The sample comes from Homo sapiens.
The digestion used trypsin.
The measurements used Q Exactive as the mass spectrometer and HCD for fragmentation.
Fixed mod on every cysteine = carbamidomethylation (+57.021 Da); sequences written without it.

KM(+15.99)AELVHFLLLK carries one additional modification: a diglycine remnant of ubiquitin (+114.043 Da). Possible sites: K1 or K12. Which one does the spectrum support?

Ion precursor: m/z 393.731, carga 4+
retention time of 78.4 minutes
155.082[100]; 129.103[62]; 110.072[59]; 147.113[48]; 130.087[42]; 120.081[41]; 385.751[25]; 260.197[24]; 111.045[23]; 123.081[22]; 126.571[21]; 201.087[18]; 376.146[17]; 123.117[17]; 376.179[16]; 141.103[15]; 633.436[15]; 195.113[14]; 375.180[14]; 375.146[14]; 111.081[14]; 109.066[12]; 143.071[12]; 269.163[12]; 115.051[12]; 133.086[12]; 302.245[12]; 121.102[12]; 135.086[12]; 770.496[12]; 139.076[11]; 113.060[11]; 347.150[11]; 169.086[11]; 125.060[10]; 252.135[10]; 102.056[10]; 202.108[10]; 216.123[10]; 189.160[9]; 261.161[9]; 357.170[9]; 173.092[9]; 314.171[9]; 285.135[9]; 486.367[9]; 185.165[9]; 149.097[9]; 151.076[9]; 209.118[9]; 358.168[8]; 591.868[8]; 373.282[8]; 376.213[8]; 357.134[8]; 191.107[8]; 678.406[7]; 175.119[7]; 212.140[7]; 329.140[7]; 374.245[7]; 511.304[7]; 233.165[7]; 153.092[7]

The modification lies on K1, hence K(+114.04)M(+15.99)AELVHFLLLK. Judged by y1 at 147.113, y2 at 260.197 and y6(2+) at 385.751, the fit is to K1 and not to K12.

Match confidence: almost certain, 99%
Peak identities:
102.056 → immonium E
110.072 → immonium H
120.081 → immonium F
129.103 → y1-H2O
130.087 → y1-NH3
147.113 → y1
260.197 → y2
314.171 → AEL internal
373.282 → y3
374.245 → FLL internal
385.751 → y6(2+)
486.367 → y4
511.304 → HFLL internal
591.868 → y10(2+)
633.436 → y5
770.496 → y6